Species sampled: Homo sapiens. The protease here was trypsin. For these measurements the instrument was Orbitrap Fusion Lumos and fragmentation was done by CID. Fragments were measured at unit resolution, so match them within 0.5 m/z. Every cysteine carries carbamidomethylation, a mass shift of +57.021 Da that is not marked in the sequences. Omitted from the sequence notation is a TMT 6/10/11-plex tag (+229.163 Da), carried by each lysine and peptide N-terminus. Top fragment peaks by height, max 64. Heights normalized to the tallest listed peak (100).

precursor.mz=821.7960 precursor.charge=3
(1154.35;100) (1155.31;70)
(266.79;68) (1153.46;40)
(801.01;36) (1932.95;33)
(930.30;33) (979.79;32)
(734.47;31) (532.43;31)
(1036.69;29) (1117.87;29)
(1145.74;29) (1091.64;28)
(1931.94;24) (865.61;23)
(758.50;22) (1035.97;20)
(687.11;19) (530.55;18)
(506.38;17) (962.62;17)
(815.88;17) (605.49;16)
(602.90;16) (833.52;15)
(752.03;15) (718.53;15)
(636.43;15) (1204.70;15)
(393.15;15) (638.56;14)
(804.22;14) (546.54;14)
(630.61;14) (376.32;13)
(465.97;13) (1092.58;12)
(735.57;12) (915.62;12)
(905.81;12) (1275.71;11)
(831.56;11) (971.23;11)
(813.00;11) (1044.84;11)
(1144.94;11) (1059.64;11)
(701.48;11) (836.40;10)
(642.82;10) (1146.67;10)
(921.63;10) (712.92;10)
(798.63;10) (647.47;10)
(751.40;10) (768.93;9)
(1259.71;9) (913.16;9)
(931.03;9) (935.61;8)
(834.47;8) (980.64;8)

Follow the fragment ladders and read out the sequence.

The precursor at m/z 821.7960 with charge 3+ has a neutral mass of 2462.366 Da.

y ions: C-terminus first, starting mass water plus a proton (19.018):
y2 532.43: +513.41 = a gap consistent with K(+229.16) + R
y3 647.47: +115.04 = D
y4 718.53: +71.06 = A
y5 831.56: +113.03 = L/I
y7 1059.64: +228.08 = a gap consistent with D + L/I, or E + V, or M + P, or N + N
y9 1259.71: +200.07 = a gap consistent with A + E, or L/I + S, or T + V
From: last y ion; to: whole peptide (MH+); difference: 1203.66 = unidentified residues

The b-ion series, read from the N-terminus, with a start of 1.007 (one proton):
b1 393.15: +392.14 = Y with the terminal +229.16
b2 506.38: +113.23 = L/I
b3 605.49: +99.11 = V
b4 734.47: +128.98 = E
b5 833.52: +99.05 = V
b6 962.62: +129.10 = E
b7 1091.64: +129.02 = E
b8 1204.70: +113.06 = L/I
b9 1275.71: +71.01 = A
b(n) 1931.94: +656.23 = unidentified residues
Final b -> MH+ less water: 513.42 = a gap consistent with K(+229.16) + R

Given the precursor mass, the b ion at 1275.71 and the y ion at 1059.64 break bonds that are 129.03 apart: E

Combined: YLVEVEELAE[gap 228.08]LAD[gap 513.41]. These steps give only the mass of each gap. Mass does not tell L from I, so L stands for either.

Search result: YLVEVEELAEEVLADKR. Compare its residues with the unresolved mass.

228.08 Da is EV, whose residues add up to 228.111.
513.41 Da is K[+229.1629]R, whose residues add up to 513.359.
Total: 2462.367 Da calculated, 2462.366 Da from the precursor.

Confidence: firm, 99%
Explained peaks:
* 532.43 = y2
* 266.79 = y2^2
* 647.47 = y3
* 718.53 = y4
* 831.56 = y5
* 465.97 = y6^2
* 1059.64 = y7
* 530.55 = y7^2
* 1259.71 = y9
* 630.61 = y9^2
* 687.11 = y10^2
* 751.40 = y11^2
* 865.61 = y13^2
* 930.30 = y14^2
* 979.79 = y15^2
* 1035.97 = y16^2
* 393.15 = b1
* 506.38 = b2
* 605.49 = b3
* 734.47 = b4
* 833.52 = b5
* 962.62 = b6
* 1091.64 = b7
* 546.54 = b7^2
* 1204.70 = b8
* 602.90 = b8^2
* 1275.71 = b9
* 638.56 = b9^2
* 1931.94 = b15
* 701.48 = y4-17
* 758.50 = b11-18^2
* 735.57 = b4 13C
* 834.47 = b5 13C
* 1092.58 = b7 13C
* 1932.95 = b15 13C